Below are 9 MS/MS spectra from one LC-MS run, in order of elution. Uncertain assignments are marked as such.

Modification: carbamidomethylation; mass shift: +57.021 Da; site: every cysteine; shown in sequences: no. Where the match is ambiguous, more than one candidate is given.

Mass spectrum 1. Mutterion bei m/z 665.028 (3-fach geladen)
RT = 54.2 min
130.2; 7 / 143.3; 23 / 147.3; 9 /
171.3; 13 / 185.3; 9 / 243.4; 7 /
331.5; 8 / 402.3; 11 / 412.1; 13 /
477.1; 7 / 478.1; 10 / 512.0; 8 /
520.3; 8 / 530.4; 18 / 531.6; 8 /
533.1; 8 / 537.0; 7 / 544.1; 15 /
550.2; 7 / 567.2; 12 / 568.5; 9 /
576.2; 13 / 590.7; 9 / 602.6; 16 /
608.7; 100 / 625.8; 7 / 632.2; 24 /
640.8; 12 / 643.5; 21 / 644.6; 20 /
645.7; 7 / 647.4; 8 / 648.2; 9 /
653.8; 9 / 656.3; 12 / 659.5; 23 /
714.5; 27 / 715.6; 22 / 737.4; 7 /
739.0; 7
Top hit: AVGPHQFLGNQEAIQAAIK picked at isotope +1
Certainty: fairly high
Next best: none close
Protein: Bisphosphoglycerate mutase (Bpgm, P15327)
Taxon: Mus musculus
Order not fixed by the main ion series: A1-V2, G3-F7, L8-E12, A16-I18
Interpreted peaks:
- 147.3: y1+
- 402.3: y4+
- 530.4: y5+
- 643.5: y6+
- 714.5: y7+
- 171.3: b2+
- 737.4: b7+
- 130.2: y1-NH3+
- 531.6: y5+ M+1

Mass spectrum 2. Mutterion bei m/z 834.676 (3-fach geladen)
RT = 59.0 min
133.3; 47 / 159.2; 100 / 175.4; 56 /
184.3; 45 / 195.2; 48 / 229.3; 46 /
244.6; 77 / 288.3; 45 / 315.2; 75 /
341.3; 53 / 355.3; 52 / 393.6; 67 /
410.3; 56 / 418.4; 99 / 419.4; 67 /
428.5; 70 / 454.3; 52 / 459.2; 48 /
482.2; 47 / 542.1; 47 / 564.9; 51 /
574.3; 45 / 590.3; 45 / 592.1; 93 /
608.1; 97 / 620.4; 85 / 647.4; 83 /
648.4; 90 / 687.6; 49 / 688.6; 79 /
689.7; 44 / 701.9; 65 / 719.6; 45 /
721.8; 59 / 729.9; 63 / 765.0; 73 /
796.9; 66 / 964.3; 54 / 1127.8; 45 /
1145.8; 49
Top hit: no confident match

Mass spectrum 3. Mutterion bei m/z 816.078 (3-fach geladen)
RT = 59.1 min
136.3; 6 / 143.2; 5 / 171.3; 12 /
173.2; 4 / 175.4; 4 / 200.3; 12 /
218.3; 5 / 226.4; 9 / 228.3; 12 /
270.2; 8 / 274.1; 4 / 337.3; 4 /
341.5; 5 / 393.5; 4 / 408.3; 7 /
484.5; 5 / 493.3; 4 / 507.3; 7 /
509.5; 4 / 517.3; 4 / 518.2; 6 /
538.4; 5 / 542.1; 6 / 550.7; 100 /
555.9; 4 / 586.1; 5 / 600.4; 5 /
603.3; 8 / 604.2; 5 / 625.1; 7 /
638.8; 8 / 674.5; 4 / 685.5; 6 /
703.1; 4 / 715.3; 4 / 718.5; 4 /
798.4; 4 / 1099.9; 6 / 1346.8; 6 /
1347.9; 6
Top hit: VAVYSPHTAYDAAPQGVNSWLAK picked at isotope +1
Certainty: fairly high
Next best: none close
Order not fixed by the main ion series: V1-A2, Y4-A12, P14-V17, N18-L21, A22-K23
Interpreted peaks:
- 218.3: y2+
- 718.5: y6+
- 1099.9: y10+
- 550.7: y10++
- 586.1: y11++
- 171.3: b2+
- 270.2: b3+
- 1346.8: b13+
- 200.3: y2-H2O+
- 143.2: a2+
- 136.3: imm. Y
- 1347.9: b13+ M+1

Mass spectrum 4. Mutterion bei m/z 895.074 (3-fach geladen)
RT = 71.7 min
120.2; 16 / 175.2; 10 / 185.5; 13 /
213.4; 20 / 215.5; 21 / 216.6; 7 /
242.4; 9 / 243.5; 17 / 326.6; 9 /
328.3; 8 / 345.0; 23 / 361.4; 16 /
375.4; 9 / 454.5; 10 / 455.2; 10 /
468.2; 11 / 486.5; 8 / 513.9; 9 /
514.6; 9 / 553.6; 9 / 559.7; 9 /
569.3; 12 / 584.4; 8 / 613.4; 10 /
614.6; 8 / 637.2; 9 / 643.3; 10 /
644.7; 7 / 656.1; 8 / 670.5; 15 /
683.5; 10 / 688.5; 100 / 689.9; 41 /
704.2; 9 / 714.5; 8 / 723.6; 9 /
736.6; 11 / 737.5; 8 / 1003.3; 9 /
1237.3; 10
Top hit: EIENYPHFFLDFENAQPTEGER picked at isotope +1
Certainty: low
Next best: none close
Interpreted peaks:
- 175.2: y1+
- 361.4: y3+
- 688.5: y6+
- 345.0: y6++
- 486.5: b4+
- 670.5: y6-H2O+
- 120.2: imm. F

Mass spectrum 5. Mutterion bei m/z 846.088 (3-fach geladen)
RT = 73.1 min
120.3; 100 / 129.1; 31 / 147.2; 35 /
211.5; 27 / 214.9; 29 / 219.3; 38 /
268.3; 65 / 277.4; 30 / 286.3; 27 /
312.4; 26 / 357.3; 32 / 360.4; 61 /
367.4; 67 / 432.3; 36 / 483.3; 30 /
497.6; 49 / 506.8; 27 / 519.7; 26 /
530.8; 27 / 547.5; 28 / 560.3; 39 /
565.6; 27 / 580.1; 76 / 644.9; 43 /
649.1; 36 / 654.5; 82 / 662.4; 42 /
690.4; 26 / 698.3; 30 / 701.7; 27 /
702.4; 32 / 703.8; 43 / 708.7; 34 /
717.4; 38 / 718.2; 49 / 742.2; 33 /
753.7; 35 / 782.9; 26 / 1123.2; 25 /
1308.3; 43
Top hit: QLADHLGFEFFEASAK(carb)DNINVK
Certainty: very low
Next best: none close
Interpreted peaks:
- 147.2: y1+
- 360.4: y3+
- 702.4: y6+
- 742.2: y19+++
- 214.9: b4++
- 565.6: b5+
- 580.1: b10++
- 718.2: b12++
- 753.7: b13++
- 129.1: y1-H2O+
- 547.5: b5-H2O+
- 120.3: imm. F

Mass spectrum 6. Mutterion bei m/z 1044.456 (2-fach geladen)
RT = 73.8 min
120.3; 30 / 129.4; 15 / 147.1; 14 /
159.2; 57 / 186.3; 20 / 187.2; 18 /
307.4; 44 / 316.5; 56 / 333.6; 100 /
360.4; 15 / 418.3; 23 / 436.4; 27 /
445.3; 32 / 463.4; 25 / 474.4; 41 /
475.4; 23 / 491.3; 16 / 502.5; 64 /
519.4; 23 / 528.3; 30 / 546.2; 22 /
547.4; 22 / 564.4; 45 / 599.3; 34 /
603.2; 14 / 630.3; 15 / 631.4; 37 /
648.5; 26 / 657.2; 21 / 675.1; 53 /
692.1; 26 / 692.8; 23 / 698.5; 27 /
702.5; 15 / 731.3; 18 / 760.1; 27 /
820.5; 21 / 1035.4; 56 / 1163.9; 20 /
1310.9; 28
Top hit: QGFWEEFETLQQQECK picked at isotope +1
Certainty: medium
Next best: QGFWEEFETLQ(deam)QQECK - very low
Protein: Tyrosine-protein phosphatase non-receptor type 11 (Ptpn11, P35235)
Taxon: Mus musculus
Interpreted peaks for the first candidate:
- 147.1: y1+
- 307.4: y2+
- 436.4: y3+
- 564.4: y4+
- 692.8: y5+
- 820.5: y6+
- 1163.9: y9+
- 1310.9: y10+
- 186.3: b2+
- 333.6: b3+
- 519.4: b4+
- 648.5: b5+
- 129.4: y1-H2O+
- 418.3: y3-H2O+
- 547.4: y4-NH3+
- 502.5: b4-NH3+
- 630.3: b5-H2O+
- 631.4: b5-NH3+
- 491.3: a4+
- 1035.4: parent-H2O++
- 120.3: imm. F
- 159.2: imm. W

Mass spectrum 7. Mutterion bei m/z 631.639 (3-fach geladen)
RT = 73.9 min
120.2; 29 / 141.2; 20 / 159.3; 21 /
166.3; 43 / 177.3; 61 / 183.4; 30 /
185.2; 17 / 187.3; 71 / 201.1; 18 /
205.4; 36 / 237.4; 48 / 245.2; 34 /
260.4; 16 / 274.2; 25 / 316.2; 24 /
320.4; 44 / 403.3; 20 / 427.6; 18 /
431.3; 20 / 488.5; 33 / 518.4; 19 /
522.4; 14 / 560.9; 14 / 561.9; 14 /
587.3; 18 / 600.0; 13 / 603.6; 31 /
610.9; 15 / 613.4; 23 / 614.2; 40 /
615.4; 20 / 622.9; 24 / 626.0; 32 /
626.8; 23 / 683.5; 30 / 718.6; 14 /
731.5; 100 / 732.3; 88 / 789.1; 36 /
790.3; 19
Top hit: ADEDPIMGFHQMFLLK picked at isotope +1
Certainty: very low
Next best: none close
Interpreted peaks:
- 260.4: y2+
- 560.9: y9++
- 731.5: y12++
- 789.1: y13++
- 316.2: b3+
- 431.3: b4+
- 187.3: y3++ or b2+
- 120.2: imm. F

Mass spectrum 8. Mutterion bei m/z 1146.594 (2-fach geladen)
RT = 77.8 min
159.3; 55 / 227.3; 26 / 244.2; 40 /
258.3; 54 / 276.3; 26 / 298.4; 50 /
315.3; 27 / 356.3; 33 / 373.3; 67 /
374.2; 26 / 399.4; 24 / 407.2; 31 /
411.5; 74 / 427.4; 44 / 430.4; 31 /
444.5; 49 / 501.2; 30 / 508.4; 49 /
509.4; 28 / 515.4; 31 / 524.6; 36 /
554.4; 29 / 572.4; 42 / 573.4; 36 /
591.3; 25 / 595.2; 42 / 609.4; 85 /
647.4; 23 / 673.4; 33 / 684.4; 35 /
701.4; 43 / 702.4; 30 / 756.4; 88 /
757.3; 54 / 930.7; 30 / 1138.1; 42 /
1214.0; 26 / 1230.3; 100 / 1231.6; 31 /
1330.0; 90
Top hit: PAELLAQEAGVALVPWGCPGTR
Certainty: fairly high
Next best: none close
Protein: Retinal guanylyl cyclase 1 (Gucy2e, P52785)
Taxon: Mus musculus
Order not fixed by the main ion series: P1-E3, A6-V11, A12-V14, P15-W16, G17-C18, P19-G20, T21-R22
Interpreted peaks:
- 276.3: y2+
- 430.4: y4+
- 647.4: y6+
- 930.7: y8+
- 1214.0: y11+
- 298.4: b3+
- 411.5: b4+
- 524.6: b5+
- 315.3: y3-H2O+
- 159.3: imm. W

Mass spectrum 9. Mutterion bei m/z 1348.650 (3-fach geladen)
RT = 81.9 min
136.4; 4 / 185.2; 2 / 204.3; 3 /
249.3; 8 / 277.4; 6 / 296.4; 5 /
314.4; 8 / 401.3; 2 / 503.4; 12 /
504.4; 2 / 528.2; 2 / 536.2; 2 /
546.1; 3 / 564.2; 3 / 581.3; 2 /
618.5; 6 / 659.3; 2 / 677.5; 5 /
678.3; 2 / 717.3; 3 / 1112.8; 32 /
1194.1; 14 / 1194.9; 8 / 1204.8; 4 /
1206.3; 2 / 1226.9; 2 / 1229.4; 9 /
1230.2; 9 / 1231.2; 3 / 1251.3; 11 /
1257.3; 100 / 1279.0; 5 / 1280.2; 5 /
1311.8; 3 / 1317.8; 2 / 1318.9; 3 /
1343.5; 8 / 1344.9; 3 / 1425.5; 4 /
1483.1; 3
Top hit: no confident match

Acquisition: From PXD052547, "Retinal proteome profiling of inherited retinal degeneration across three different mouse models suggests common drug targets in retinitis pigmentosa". The specimen is from Mus musculus. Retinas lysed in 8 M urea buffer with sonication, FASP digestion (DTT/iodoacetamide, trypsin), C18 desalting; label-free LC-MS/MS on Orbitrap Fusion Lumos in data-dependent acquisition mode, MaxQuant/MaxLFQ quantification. Sample details: material: retina; genotype: RhoP23H/WT heterozygous; health: retinitis pigmentosa model (autosomal dominant). Cleavage enzyme: trypsin. Run on Orbitrap Fusion Lumos, fragmented with HCD. Low-resolution MS/MS; allow 0.5 m/z on fragment masses.